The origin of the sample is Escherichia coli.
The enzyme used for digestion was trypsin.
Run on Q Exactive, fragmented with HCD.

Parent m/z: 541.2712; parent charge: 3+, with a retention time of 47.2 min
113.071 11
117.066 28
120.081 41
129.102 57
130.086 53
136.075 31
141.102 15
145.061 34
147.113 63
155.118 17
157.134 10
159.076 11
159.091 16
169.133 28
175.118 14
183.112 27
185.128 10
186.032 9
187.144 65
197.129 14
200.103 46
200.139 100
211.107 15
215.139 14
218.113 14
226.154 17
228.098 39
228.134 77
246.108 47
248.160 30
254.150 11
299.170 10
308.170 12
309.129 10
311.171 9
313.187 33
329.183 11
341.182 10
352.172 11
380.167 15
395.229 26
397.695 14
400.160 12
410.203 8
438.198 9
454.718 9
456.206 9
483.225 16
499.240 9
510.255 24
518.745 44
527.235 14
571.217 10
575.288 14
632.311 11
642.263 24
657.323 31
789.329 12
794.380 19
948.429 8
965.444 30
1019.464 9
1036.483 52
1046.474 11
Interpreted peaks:
a2 117.066
immonium F 120.081
y1-H2O 129.102
y1-NH3 130.086
b2 145.061
y1 147.113
int IA-CO 157.134
int GT 159.076
int IA 185.128
int TL-CO 187.144
int TL-H2O 197.129
int LN-CO 200.139
int TL 215.139
a3 218.113
b3-H2O 228.098
int LN 228.134
b3 246.108
y2 248.160
int NIA 299.170
int GNH 309.129
int TLN-H2O 311.171
int TLN 329.183
b4-H2O 341.182
int AGNH 380.167
y3 395.229
y6^2 397.695
int HFD 400.160
y7^2 454.718
b5-NH3 456.206
y8^2 483.225
y4 510.255
y9^2 518.745
y10^2 575.288
y11^2 632.311
y5 657.323
y6 794.380
y8 965.444
y9-NH3 1019.464
y9 1036.483
Peptide call: SGTLNIAGNHFDFTK 0.99
Modifications: none
Molecular formula: C72H108N20O23
Calculated mass: 1620.7896 Da
Precursor mass error: +1.3 ppm
Explained intensity: 72%
Bond coverage: 13 of 14
Protein's organism: Escherichia coli
Neutral mass: 1620.792 Da
Order taken from the database: S1-G2